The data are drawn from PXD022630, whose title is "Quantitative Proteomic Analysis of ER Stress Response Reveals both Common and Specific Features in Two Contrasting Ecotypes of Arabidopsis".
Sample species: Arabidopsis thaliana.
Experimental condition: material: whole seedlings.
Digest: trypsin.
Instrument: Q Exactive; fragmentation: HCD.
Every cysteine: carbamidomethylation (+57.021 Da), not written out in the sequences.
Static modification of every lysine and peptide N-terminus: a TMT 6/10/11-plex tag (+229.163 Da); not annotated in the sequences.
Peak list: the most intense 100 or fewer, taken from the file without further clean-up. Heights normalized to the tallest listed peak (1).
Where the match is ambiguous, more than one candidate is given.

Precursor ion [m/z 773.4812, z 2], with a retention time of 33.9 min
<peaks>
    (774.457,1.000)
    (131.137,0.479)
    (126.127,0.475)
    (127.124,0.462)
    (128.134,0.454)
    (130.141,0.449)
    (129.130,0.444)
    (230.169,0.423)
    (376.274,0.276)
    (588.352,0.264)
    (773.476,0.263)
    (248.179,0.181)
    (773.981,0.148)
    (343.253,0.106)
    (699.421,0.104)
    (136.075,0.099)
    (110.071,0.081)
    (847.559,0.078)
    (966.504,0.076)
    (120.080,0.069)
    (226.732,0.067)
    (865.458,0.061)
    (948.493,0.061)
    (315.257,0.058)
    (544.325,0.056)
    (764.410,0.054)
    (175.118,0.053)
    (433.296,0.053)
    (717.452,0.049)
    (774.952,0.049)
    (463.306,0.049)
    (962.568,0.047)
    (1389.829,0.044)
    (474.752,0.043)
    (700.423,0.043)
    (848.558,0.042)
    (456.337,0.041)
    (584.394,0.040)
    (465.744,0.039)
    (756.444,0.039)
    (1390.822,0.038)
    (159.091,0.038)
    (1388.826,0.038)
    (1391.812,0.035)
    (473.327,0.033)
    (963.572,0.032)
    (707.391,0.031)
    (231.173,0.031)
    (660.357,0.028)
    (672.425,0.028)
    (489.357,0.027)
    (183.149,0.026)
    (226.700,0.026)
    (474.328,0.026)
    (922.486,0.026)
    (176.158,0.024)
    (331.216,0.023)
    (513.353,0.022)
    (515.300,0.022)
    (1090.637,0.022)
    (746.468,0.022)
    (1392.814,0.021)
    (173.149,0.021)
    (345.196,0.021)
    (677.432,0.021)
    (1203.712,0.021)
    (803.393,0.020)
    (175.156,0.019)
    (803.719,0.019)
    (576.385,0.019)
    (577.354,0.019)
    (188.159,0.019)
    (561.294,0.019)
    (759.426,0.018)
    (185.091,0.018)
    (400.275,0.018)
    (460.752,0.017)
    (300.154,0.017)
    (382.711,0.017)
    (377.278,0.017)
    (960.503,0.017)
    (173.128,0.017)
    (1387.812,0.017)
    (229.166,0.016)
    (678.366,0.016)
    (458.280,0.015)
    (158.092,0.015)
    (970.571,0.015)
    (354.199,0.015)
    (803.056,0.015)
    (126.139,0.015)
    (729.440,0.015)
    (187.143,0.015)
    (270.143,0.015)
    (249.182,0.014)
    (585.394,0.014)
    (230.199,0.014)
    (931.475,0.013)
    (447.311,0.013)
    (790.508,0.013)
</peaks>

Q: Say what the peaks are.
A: 376.27 [y1], 463.31 [y2], 576.39 [y3], 677.43 [y4], 962.57 [y7], 1090.64 [y8], 1203.71 [y9], 343.25 [b1], 456.34 [b2], 584.39 [b3], 699.42 [b4], 756.44 [b5], 970.57 [b7], 315.26 [a1], 773.48 [p^2], 230.17 [tag ion], 126.13 [reporter], 127.12 [reporter], 128.13 [reporter], 129.13 [reporter], 130.14 [reporter], 131.14 [reporter], 231.17 [tag ion+i], 377.28 [y1+i], 585.39 [b3+i], 700.42 [b4+i], 773.98 [p^2+i], 963.57 [y7+i]

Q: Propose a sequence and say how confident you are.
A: LLQN[Deamidated]GLTISK
Probability: 0.99

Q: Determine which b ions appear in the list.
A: b1, b2, b3, b4, b5 and b7.

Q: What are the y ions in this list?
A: y1, y2, y3, y4, y7, y8 and y9.

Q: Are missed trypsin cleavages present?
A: The peptide contains none.